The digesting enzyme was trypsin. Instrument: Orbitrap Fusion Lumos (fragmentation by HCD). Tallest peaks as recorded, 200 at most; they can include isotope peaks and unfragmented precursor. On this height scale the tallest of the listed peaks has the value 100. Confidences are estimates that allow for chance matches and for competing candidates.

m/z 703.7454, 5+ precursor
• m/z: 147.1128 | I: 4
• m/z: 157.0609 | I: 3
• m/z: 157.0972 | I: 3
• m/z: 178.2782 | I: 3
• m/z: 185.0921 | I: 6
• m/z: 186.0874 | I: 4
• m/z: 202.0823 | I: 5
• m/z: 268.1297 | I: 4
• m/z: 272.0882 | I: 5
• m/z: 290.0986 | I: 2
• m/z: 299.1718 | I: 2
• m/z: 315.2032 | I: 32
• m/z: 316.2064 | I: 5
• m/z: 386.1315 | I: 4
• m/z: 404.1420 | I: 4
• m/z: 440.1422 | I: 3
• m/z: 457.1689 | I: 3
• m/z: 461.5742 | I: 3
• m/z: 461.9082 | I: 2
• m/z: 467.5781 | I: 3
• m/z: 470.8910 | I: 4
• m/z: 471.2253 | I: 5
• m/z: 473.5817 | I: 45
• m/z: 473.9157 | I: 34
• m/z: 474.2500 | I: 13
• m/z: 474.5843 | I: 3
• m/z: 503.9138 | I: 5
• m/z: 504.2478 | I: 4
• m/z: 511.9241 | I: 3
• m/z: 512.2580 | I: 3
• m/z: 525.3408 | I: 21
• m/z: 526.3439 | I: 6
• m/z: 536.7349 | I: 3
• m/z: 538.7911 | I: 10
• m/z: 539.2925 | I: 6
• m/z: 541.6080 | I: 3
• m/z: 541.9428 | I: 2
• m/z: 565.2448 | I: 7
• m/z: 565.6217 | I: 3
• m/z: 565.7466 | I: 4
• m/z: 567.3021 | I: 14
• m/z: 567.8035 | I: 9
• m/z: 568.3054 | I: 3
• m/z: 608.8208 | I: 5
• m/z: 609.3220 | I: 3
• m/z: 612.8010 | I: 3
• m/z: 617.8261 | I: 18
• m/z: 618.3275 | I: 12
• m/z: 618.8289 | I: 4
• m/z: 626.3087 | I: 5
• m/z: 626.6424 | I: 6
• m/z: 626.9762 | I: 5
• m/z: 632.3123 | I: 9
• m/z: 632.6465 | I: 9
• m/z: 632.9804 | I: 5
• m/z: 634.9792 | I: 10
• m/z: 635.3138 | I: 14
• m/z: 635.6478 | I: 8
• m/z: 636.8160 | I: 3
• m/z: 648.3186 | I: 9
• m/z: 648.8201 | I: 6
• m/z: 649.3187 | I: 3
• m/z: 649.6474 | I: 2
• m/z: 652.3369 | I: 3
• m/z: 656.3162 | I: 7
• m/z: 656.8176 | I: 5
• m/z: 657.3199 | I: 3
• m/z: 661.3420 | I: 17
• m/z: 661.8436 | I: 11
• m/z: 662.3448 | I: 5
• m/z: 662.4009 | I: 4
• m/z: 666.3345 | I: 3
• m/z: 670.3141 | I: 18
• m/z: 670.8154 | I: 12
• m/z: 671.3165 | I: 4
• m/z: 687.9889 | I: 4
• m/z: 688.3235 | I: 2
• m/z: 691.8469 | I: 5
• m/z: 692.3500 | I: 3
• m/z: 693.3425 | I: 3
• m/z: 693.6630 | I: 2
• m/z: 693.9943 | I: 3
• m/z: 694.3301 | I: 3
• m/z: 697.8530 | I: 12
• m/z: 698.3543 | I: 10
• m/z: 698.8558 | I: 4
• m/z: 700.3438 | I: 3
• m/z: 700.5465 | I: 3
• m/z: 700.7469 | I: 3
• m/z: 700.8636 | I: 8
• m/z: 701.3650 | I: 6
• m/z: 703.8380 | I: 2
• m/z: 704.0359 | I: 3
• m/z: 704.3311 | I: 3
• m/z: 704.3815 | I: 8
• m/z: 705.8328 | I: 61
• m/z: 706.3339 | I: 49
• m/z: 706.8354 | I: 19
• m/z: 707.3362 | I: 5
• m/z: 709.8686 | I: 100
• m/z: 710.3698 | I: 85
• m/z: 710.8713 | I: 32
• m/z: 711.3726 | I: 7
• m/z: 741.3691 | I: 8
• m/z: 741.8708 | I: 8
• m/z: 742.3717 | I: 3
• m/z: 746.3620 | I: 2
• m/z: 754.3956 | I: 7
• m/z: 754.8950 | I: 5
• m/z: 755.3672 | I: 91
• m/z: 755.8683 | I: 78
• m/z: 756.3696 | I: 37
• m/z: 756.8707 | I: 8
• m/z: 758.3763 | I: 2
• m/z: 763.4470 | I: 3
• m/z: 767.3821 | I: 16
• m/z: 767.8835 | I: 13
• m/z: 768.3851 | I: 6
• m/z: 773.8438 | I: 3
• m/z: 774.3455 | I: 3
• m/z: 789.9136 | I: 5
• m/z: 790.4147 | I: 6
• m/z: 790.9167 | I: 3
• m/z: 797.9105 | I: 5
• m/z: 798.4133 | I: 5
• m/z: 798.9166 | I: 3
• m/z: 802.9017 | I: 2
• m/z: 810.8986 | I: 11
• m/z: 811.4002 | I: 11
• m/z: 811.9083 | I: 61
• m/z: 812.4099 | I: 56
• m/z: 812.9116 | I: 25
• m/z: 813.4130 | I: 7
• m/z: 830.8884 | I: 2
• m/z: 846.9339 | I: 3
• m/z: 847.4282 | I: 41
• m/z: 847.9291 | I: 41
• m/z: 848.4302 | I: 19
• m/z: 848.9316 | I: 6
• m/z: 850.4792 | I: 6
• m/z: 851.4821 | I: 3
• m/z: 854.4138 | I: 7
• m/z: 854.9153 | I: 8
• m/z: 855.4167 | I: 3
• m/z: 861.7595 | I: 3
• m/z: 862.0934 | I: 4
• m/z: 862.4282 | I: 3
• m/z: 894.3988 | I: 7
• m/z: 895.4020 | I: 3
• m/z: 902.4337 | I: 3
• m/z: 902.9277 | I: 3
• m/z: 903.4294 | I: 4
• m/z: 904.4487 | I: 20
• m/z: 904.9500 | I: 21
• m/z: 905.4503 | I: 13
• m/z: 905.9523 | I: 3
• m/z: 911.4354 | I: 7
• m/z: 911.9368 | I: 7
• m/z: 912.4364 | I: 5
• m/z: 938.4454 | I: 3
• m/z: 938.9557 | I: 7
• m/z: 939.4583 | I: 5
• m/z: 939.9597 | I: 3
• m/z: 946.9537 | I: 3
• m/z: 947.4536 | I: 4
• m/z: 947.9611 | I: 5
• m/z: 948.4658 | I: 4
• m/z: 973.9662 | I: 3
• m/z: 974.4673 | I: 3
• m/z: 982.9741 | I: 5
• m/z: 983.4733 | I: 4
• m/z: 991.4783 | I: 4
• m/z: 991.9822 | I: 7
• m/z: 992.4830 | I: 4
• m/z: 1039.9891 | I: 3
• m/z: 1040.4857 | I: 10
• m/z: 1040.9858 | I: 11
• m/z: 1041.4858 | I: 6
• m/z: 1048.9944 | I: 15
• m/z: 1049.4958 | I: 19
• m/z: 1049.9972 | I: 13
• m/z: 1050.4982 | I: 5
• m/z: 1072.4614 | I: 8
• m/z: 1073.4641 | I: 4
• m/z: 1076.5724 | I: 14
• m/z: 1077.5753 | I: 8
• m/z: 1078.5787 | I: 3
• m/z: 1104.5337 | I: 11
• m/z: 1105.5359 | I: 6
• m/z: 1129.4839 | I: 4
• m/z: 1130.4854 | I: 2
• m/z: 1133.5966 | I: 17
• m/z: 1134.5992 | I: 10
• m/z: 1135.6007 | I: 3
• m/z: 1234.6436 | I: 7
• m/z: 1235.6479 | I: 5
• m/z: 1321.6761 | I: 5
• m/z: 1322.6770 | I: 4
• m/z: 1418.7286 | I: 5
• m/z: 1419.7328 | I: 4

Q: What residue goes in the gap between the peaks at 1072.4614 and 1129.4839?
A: Difference 57.0225, in line with glycine (G) (residue mass 57.0215).

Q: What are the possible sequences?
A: DHRFEYSHGPIAVLANSSDPSTGPESTHPLPAK (confident, 99%)

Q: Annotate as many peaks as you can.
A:
m/z 147.11: y1
m/z 157.10: int(PS-CO)
m/z 185.09: int(PS)
m/z 186.09: int(AN)
m/z 202.08: int(NS)
m/z 272.09: int(SSD-H2O)
m/z 290.10: int(SSD)
m/z 299.17: int(LAN)
m/z 315.20: y3
m/z 316.21: y3 M+1
m/z 404.14: int(NSSD)
m/z 470.89: b12(3+)
m/z 471.23: b12(3+) M+1
m/z 473.58: y14(3+)
m/z 473.92: y14(3+) M+1
m/z 474.25: y14(3+) M+2
m/z 474.58: y14(3+) M+3
m/z 503.91: b13(3+)
m/z 504.25: b13(3+) M+1
m/z 511.92: y15(3+)
m/z 512.26: y15(3+) M+1
m/z 525.34: y5
m/z 526.34: y5 M+1
m/z 536.73: b8(2+)
m/z 538.79: y10(2+)
m/z 539.29: y10(2+) M+1
m/z 541.61: b14(3+)
m/z 541.94: b14(3+) M+1
m/z 565.24: b9(2+)
m/z 565.75: b9(2+) M+1
m/z 567.30: y11(2+)
m/z 567.80: y11(2+) M+1
m/z 568.31: y11(2+) M+2
m/z 608.82: y12-H2O(2+)
m/z 609.32: y12-H2O(2+) M+1
m/z 617.83: y12(2+)
m/z 618.33: y12(2+) M+1
m/z 618.83: y12(2+) M+2
m/z 632.31: b17(3+)
m/z 632.65: b17(3+) M+1
m/z 632.98: b17(3+) M+2
m/z 652.34: y13-H2O(2+)
m/z 661.34: y13(2+)
m/z 661.84: y13(2+) M+1
m/z 662.34: y13(2+) M+2
m/z 662.40: y6
m/z 670.31: b11(2+)
m/z 670.82: b11(2+) M+1
m/z 671.32: b11(2+) M+2
m/z 700.34: parent-NH3(5+)
m/z 700.55: parent-NH3(5+) M+1
m/z 700.75: parent-NH3(5+) M+2
m/z 700.86: y14-H2O(2+)
m/z 701.37: y14-H2O(2+) M+1
m/z 705.83: b12(2+)
m/z 706.33: b12(2+) M+1
m/z 706.84: b12(2+) M+2
m/z 707.34: b12(2+) M+3
m/z 709.87: y14(2+)
m/z 710.37: y14(2+) M+1
m/z 710.87: y14(2+) M+2
m/z 711.37: y14(2+) M+3
m/z 746.36: b13-H2O(2+)
m/z 755.37: b13(2+)
m/z 755.87: b13(2+) M+1
m/z 756.37: b13(2+) M+2
m/z 756.87: b13(2+) M+3
m/z 758.38: y15-H2O(2+)
m/z 763.45: y7
m/z 767.38: y15(2+)
m/z 767.88: y15(2+) M+1
m/z 768.39: y15(2+) M+2
m/z 802.90: b14-H2O(2+)
m/z 810.90: y16(2+)
m/z 811.40: y16(2+) M+1
m/z 811.91: b14(2+)
m/z 812.41: b14(2+) M+1
m/z 812.91: b14(2+) M+2
m/z 813.41: b14(2+) M+3
m/z 847.43: b15(2+)
m/z 847.93: b15(2+) M+1
m/z 848.43: b15(2+) M+2
m/z 848.93: b15(2+) M+3
m/z 850.48: y8
m/z 851.48: y8 M+1
m/z 854.41: y17(2+)
m/z 854.92: y17(2+) M+1
m/z 855.42: y17(2+) M+2
m/z 902.43: y18-H2O(2+)
m/z 902.93: y18-NH3(2+)
m/z 903.43: y18-NH3(2+) M+1
m/z 904.45: b16(2+)
m/z 904.95: b16(2+) M+1
m/z 905.45: b16(2+) M+2
m/z 905.95: b16(2+) M+3
m/z 911.44: y18(2+)
m/z 911.94: y18(2+) M+1
m/z 912.44: y18(2+) M+2
m/z 938.45: y19-NH3(2+)
m/z 938.96: b17-H2O(2+)
m/z 939.46: b17-H2O(2+) M+1
m/z 939.96: b17-H2O(2+) M+2
m/z 946.95: y19(2+)
m/z 947.45: y19(2+) M+1
m/z 947.96: b17(2+)
m/z 948.47: b17(2+) M+1
m/z 982.97: b18-NH3(2+)
m/z 983.47: b18-NH3(2+) M+1
m/z 991.48: b18(2+)
m/z 991.98: b18(2+) M+1
m/z 992.48: b18(2+) M+2
m/z 1039.99: b19-H2O(2+)
m/z 1040.49: b19-NH3(2+)
m/z 1040.99: b19-NH3(2+) M+1
m/z 1041.49: b19-NH3(2+) M+2
m/z 1048.99: b19(2+)
m/z 1049.50: b19(2+) M+1
m/z 1050.00: b19(2+) M+2
m/z 1050.50: b19(2+) M+3
m/z 1072.46: b8
m/z 1073.46: b8 M+1
m/z 1076.57: y10
m/z 1077.58: y10 M+1
m/z 1078.58: y10 M+2
m/z 1129.48: b9
m/z 1130.49: b9 M+1
m/z 1133.60: y11
m/z 1134.60: y11 M+1
m/z 1135.60: y11 M+2
m/z 1234.64: y12
m/z 1235.65: y12 M+1
m/z 1321.68: y13
m/z 1322.68: y13 M+1
m/z 1418.73: y14
m/z 1419.73: y14 M+1

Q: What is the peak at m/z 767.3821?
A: The peak at m/z 767.3821 belongs to y15(2+), i.e. the last 15 residues (DPSTGPESTHPLPAK), charge 2+.

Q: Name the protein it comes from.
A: Cyclin-dependent kinase 13 (CDK13, Q14004, Homo sapiens), residues 1424 to 1456.

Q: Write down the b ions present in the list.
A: b8, b9, b11, b12, b13, b14, b15, b16, b17, b18 and b19.